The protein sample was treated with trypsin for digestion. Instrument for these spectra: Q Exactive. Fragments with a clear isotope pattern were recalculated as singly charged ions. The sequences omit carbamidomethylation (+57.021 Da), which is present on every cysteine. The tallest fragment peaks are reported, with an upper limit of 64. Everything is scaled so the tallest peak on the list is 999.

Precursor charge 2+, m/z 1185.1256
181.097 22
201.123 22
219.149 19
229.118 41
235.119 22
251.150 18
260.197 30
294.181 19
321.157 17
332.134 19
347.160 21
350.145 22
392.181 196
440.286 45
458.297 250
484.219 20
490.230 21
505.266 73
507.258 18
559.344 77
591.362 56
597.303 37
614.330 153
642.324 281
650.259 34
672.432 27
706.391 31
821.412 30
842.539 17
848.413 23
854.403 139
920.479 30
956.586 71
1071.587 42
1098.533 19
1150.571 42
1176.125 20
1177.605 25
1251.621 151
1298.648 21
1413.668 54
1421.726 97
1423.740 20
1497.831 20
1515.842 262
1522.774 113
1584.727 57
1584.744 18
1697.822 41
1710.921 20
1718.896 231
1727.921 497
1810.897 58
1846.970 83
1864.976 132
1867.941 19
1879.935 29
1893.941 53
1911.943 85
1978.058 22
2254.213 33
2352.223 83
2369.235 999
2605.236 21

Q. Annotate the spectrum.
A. 260.197 is y2, 458.297 is y4, 559.344 is y5, 672.432 is y6, 842.539 is y8, 956.586 is y9, 1515.842 is y14, 1727.921 is y16, 1864.976 is y17, 1978.058 is y18, 2254.213 is y20, 229.118 is b2, 392.181 is b3, 505.266 is b4, 642.324 is b5, 854.403 is b7, 1098.533 is b9, 1298.648 is b11, 1413.668 is b12, 1584.727 is b14, 1697.822 is b15, 1810.897 is b16, 1911.943 is b17, 440.286 is y4-H2O, 1497.831 is y14-H2O, 1846.970 is y17-H2O, 1893.941 is b17-H2O, 201.123 is a2, 614.330 is a5, 1176.125 is parent-H2O++, 2369.235 is parent, 235.119 is int(HP), 251.150 is int(LH), 350.145 is int(HPD)

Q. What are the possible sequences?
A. DIYLHPDPFTVDNGLLTPTLK [99%]

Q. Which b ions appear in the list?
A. b2, b3, b4, b5, b7, b9, b11, b12, b14, b15, b16 and b17.

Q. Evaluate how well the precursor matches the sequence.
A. Compared with the calculated m/z (1185.1230), the error amounts to +2.2 ppm.